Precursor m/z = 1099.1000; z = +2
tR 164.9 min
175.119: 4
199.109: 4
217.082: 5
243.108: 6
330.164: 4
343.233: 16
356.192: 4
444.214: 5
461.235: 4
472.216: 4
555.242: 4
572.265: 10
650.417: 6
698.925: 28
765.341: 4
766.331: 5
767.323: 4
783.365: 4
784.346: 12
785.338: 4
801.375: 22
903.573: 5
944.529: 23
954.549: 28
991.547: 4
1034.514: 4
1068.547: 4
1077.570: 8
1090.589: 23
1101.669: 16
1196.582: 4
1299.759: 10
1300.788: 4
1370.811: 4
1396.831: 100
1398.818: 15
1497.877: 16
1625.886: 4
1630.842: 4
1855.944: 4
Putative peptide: SEINQQTPPTPTPRPPLPVK [confident, 99%]
Modifications: none; Chemical formula: C98H161N27O30; Calculated mass: 2196.1903 Da; Intensity explained: 69%; Protein: Phosphatidylinositol 3,4,5-trisphosphate 5-phosphatase 1 (INPP5D, Q92835); Residues: 1127-1146; Taxon: Homo sapiens; Precursor neutral mass: 2196.185 Da; Order not shown by the fragments: S1-E2, P9-T10, P11-T12, P13-R14, P15-L17, P18-K20
Ions assigned:
y3	343.233
y6	650.417
y8	903.573
y10	1101.669
y12	1299.759
y13	1396.831
y13^2	698.925
y14	1497.877
b2	217.082
b3	330.164
b4	444.214
b5	572.265
b7	801.375
b5-17	555.242
b7-18	783.365
b7-17	784.346
p-17^2	1090.589
int TP	199.109
int NQ	243.108
int INQ	356.192
int NQQT	472.216

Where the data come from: The sample was taken from Homo sapiens. Sample conditions: material: formalin-fixed paraffin-embedded tumor tissue; clinical group: diffuse large B-cell lymphoma; mixed: patient tumor and super-SILAC cell line standard; extract: tryptic peptides, strong anion exchange fractionation. Digestion was done with trypsin. Spectra were acquired by HCD fragmentation.